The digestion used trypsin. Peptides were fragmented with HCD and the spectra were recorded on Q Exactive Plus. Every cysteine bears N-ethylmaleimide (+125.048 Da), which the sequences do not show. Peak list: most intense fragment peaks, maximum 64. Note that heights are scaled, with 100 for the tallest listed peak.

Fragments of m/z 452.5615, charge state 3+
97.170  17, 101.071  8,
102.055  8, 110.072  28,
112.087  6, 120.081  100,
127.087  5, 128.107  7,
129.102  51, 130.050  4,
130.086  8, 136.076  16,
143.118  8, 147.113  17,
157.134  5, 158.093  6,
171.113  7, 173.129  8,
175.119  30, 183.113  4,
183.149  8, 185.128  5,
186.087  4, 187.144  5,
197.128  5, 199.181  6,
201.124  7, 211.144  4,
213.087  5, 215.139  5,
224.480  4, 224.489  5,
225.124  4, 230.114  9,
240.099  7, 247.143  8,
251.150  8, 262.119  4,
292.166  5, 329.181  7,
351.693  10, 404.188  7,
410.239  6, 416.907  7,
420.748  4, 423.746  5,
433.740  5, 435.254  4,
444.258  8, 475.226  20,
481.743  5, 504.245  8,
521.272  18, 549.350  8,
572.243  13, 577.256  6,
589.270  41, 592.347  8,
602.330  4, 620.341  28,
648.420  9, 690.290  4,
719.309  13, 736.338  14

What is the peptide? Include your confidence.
{"KYTQVFNANDR": "firm, 99%"}

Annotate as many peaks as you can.
m/z 120.081: immonium F
m/z 589.270: y5
m/z 175.119: y1
m/z 620.341: b5
m/z 475.226: y4
m/z 521.272: b4
m/z 136.076: immonium Y
m/z 736.338: y6
m/z 719.309: y6-NH3
m/z 572.243: y5-NH3
m/z 230.114: int. TQ
m/z 504.245: b4-NH3
m/z 247.143: int. VF
m/z 592.347: a5
m/z 101.071: immonium Q
m/z 404.188: y3
m/z 329.181: int. TQV
m/z 158.093: y1-NH3
m/z 112.087: immonium R-NH3
m/z 292.166: b2
m/z 262.119: int. FN
m/z 602.330: b5-H2O
m/z 186.087: int. NA

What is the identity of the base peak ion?
m/z 120.081, ion immonium F, the immonium ion of phenylalanine.

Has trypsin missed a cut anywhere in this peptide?
The number of missed sites is 1: after K1.

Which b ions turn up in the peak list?
b2, b4 and b5.

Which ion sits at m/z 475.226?
The peak at m/z 475.226 is the ion y4, which here means the last 4 residues (ANDR), charge 1+.